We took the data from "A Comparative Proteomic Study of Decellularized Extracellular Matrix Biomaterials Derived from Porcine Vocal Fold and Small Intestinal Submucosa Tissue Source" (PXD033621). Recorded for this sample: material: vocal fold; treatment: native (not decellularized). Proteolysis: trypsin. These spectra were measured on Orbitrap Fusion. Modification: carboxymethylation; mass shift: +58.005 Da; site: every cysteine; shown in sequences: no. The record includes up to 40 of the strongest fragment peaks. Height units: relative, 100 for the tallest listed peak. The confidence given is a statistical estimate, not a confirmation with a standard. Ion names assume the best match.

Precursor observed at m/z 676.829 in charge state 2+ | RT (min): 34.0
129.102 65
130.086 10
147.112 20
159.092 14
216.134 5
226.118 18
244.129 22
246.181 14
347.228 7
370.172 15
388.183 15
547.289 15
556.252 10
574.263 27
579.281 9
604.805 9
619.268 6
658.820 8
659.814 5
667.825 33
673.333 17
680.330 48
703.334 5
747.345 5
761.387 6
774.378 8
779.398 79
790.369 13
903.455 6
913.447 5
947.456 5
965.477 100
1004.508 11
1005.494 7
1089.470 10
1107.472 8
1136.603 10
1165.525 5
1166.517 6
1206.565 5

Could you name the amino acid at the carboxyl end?
Lysine (K)

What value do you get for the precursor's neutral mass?
Taking the proton mass 1.00728 off the m/z and then multiplying by 2 gives 1351.643 Da.

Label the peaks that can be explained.
* 147.112 = y1
* 246.181 = y2
* 347.228 = y3
* 579.281 = y5
* 680.330 = y6
* 779.398 = y7
* 965.477 = y8
* 547.289 = y9(2+)
* 604.805 = y10(2+)
* 388.183 = b4
* 574.263 = b5
* 673.333 = b6
* 774.378 = b7
* 1107.472 = b10
* 129.102 = y1-18
* 130.086 = y1-17
* 761.387 = y7-18
* 947.456 = y8-18
* 370.172 = b4-18
* 556.252 = b5-18
* 1089.470 = b10-18
* 667.825 = precursor-18(2+)
* 216.134 = internal DK-28
* 244.129 = internal DK
* 159.092 = immonium W

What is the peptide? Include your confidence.
GSDKWVTCATVK, high, 99%
Further peaks fit a co-eluting peptide: WCTISNQEANK, 2+, precursor 676.30. Ions: y6 703.334, y7 790.369, y8 903.455, y9 1004.508